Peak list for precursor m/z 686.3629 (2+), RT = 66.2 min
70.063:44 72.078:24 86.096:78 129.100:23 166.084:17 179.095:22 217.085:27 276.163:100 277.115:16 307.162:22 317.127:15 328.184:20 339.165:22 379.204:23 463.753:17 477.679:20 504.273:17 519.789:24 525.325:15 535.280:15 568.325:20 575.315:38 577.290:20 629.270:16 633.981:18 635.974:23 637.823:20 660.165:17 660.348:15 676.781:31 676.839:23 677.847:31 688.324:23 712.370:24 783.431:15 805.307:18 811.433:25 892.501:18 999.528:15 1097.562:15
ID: WFLNVHAIDTR 0.99
Modified residues: none; Calculated mass: 1370.7095 Da; Precursor error: +1.3 ppm; Bond coverage: 6 of 10; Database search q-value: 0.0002; Precursor neutral mass: 1370.711 Da; Order taken from the database: W1-F2, L3-N4, I8-D9, T10-R11
Fragment ions: y2 (276.163) | Imm-L/I (86.096) | y5 (575.315) | parent-NH3^2+ (677.847) | y7 (811.433) | y9^2+ (519.789) | y6 (712.370) | Imm-V (72.078) | y4 (504.273) | b5 (660.348)

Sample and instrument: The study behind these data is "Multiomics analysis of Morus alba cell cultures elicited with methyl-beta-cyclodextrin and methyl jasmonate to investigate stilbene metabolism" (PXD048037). Sample origin: Morus alba. Recorded for this sample: material: suspension culture cells; extract: total protein, phenol extraction, tryptic digest; time: 24 h. Protease: trypsin. Which instrument and fragmentation? 6550 iFunnel Q-TOF LC/MS and CID.